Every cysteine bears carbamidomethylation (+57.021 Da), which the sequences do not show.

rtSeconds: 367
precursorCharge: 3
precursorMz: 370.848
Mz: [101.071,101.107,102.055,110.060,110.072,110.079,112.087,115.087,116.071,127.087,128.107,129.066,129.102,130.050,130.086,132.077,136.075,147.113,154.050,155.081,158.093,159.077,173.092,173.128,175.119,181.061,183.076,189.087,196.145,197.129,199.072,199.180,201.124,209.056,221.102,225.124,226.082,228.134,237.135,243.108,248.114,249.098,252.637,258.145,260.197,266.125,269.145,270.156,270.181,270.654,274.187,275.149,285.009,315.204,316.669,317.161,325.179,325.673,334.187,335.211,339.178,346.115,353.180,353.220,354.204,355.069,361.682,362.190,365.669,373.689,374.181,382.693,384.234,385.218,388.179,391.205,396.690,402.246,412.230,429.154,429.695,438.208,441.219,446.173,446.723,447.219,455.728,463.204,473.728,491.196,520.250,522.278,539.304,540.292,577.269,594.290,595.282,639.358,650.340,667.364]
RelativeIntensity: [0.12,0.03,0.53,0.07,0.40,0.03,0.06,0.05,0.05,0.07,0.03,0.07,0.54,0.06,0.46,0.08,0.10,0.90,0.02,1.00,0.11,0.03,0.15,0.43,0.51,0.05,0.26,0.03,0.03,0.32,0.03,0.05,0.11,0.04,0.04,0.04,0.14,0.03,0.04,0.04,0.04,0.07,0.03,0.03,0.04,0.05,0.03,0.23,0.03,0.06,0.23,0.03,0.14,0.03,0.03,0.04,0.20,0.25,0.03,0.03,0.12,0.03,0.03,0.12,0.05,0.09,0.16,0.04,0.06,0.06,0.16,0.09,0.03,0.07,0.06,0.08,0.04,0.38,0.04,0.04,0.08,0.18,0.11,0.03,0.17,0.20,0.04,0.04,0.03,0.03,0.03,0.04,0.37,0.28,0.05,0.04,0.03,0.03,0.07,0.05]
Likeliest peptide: EAENQHQVR - 0.99
Elemental formula: C44H71N17O17
Theoretical neutral mass: 1109.5214 Da
Backbone bonds with an ion: 7 of 8
Protein: Long-chain fatty acid transport protein 4 (SLC27A4, Q6P1M0)
Position in protein: 348-356
Taxon: Homo sapiens
Order taken from the database: E1-A2
Peak annotations:
  101.071 Q immonium
  102.055 a1
  110.072 H immonium
  112.087 R-NH3 immonium
  158.093 y1-NH3
  173.092 a2
  175.119 y1
  183.076 b2-H2O
  270.156 y4(2+)
  274.187 y2
  325.673 y5-NH3(2+)
  334.187 y5(2+)
  382.693 y6-NH3(2+)
  384.234 y3-H2O
  385.218 y3-NH3
  391.205 y6(2+)
  402.246 y3
  446.723 y7-H2O(2+)
  447.219 y7-NH3(2+)
  455.728 y7(2+)
  522.278 y4-NH3
  539.304 y4
  650.340 y5-NH3
  667.364 y5

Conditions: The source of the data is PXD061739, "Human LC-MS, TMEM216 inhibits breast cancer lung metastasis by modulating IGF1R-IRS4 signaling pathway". Taxon: Homo sapiens. The digestion used trypsin. Spectra from Q Exactive, fragmentation method HCD.